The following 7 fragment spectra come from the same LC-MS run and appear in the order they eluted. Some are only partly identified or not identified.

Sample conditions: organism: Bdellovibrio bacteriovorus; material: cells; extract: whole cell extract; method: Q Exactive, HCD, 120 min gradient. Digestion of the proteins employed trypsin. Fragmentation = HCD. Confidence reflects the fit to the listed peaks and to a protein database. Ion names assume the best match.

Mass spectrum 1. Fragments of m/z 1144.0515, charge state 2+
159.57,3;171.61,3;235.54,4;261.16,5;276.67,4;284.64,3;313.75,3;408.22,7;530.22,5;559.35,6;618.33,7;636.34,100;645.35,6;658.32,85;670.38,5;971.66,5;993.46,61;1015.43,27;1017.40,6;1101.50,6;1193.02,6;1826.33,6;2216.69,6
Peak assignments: none made
Candidate: unknown

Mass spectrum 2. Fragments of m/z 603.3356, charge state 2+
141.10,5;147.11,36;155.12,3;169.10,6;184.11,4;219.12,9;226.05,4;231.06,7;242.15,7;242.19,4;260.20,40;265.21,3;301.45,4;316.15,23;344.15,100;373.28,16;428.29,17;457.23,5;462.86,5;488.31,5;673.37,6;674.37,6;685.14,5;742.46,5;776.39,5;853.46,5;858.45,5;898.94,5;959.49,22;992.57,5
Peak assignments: none made
Candidate: no confident match

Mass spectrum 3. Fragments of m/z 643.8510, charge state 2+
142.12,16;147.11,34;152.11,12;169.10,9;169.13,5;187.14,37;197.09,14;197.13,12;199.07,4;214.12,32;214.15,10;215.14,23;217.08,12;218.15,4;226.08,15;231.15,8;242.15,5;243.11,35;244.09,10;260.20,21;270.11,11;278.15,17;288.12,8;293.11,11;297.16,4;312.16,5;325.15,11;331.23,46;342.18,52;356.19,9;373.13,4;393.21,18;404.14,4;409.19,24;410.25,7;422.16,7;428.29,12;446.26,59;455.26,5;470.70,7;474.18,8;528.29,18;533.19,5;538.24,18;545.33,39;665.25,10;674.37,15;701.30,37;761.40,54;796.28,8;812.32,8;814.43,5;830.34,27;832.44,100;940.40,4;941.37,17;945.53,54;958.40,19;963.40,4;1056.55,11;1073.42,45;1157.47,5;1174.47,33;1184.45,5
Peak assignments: none made
Candidate: no reliable match
Several fragments fit a peptide of similar m/z: LTDQEYEMMK, 2+, precursor 644.28. Ions: 147.11 is y1; 215.14 is b2; 278.15 is y2; 409.19 is y3; 538.24 is y4; 701.30 is y5; 830.34 is y6; 958.40 is y7; 1174.47 is y9

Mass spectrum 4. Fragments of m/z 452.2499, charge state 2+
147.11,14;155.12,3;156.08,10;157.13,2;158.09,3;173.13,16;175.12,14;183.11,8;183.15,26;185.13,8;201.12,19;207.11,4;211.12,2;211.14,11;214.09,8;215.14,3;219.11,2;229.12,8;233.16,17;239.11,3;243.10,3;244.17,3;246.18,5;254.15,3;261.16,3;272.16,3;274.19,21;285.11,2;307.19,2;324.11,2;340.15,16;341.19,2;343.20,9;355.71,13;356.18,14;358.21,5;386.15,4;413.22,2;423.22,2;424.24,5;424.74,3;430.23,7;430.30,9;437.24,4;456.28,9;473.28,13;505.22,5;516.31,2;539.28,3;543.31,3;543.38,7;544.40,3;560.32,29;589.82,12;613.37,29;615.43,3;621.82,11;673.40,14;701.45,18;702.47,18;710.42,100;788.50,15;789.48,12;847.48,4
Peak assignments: none made
Candidate: no peptide assigned

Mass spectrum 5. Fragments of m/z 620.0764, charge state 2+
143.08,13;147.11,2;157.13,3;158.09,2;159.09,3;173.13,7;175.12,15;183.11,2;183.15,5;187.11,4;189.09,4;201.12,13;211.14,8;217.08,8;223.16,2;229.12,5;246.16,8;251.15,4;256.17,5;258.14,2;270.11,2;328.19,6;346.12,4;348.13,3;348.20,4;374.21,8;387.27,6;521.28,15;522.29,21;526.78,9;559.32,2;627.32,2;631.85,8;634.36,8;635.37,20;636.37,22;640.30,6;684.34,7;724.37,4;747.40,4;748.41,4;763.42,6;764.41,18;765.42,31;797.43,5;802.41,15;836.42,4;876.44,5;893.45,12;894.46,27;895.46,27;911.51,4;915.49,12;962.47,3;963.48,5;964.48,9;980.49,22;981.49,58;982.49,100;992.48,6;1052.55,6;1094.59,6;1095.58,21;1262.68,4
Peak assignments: none made
Candidate: no peptide assigned

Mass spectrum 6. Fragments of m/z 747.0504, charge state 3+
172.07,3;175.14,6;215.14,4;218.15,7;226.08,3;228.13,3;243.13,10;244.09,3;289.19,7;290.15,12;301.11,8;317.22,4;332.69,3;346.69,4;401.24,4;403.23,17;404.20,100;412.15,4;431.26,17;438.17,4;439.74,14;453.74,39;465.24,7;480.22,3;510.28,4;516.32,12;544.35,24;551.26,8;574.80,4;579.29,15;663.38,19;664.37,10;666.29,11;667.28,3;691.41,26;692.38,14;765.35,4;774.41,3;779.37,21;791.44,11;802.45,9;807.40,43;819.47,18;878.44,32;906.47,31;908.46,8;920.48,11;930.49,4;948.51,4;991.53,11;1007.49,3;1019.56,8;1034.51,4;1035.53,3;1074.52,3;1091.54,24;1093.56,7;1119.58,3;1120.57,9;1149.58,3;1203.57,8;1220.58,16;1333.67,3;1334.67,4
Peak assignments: 218.15 is y2 +AK; 289.19 is y3 +A; 403.23 is y4 +N; 807.40 is y7 +KEM(ox); 404.20 is y7^2; 920.48 is y8 +L; 1034.51 is y9 +N; 401.24 is b4
Candidate: LSSLQNMAGRFNLKEM(ox)NAAK, probability 55%

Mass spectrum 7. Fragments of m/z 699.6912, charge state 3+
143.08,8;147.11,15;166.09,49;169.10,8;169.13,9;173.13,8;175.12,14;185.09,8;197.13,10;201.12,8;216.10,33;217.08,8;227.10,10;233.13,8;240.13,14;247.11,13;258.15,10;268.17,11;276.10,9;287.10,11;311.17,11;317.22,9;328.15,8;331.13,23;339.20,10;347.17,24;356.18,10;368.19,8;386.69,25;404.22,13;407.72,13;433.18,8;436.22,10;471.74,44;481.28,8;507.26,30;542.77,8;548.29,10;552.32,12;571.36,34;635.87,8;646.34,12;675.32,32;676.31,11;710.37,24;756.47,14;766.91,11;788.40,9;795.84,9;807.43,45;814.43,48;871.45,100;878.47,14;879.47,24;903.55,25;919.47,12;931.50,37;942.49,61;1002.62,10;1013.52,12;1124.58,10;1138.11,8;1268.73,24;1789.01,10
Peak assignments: none made
Candidate: no confident match